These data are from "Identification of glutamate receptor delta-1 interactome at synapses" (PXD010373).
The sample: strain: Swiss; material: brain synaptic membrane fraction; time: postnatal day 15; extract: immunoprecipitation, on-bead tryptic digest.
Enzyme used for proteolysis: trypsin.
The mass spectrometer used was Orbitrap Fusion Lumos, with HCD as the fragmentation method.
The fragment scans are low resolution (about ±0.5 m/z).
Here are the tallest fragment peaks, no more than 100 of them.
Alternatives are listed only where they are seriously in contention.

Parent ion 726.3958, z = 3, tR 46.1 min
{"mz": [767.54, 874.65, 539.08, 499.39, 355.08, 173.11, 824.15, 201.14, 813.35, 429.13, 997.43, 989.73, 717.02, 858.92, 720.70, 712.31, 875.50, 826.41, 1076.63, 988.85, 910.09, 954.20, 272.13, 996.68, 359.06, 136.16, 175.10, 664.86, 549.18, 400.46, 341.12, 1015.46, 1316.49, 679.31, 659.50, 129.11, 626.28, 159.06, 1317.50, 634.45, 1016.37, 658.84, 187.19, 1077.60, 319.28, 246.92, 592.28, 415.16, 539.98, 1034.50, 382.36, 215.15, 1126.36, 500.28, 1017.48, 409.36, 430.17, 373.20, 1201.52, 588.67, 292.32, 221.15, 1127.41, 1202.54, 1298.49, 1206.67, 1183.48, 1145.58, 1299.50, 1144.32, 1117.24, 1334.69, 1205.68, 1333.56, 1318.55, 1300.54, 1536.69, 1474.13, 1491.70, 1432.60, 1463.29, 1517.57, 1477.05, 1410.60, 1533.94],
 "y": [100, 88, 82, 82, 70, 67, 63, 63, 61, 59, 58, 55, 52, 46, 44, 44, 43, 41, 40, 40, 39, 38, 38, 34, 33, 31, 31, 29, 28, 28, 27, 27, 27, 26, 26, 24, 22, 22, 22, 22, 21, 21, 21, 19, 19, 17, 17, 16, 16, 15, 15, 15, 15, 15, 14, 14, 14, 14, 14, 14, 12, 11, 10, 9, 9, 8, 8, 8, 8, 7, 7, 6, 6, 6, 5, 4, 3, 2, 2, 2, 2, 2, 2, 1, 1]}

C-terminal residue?
Arginine, i.e. R.

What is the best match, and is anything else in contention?
1. AEASATLTVQEPPHFVVKPR, 99%

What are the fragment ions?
[(173.11, "a2"), (175.10, "y1"), (201.14, "b2"), (272.13, "y2 or b3"), (341.12, "b4-H2O"), (359.06, "b4"), (373.20, "y6++ or b8++"), (499.39, "y4"), (500.28, "y4 M+1"), (539.08, "y9++"), (626.28, "b7-H2O"), (658.84, "y11-NH3++ or y11-H2O++"), (717.02, "y12++ or b14++"), (720.70, "p-H2O+++"), (767.54, "y13++"), (824.15, "y14++"), (826.41, "b9-H2O"), (874.65, "y15++"), (910.09, "y16++"), (988.85, "y18++"), (1076.63, "y9"), (1077.60, "y9 M+1"), (1205.68, "y10"), (1333.56, "y11"), (1334.69, "y11 M+1"), (1432.60, "b14"), (1533.94, "y13")]

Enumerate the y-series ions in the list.
y1, y4, y9, y10, y11, y13, y14, y15, y16 and y18.

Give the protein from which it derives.
Roundabout homolog 1 (Robo1, O89026), residues 300 to 319.